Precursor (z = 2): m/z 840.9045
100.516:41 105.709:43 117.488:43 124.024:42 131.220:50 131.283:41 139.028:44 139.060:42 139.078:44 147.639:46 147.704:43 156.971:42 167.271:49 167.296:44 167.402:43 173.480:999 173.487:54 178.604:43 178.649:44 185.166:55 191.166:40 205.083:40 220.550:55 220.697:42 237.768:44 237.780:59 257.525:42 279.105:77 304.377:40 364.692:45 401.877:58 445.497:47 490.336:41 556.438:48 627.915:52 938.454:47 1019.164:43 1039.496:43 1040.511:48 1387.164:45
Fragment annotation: 185.166 is a2, 938.454 is y9, 1039.496 is y10
Call: IVDANETASGLFAGC(cam)R, probability 0.60; alternatively none of these, probability 0.40

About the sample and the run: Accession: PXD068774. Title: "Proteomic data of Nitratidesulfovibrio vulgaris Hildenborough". The sample derives from Nitratidesulfovibrio vulgaris str. Hildenborough. Digested with trypsin. For these measurements the instrument was Orbitrap Fusion and fragmentation was done by HCD.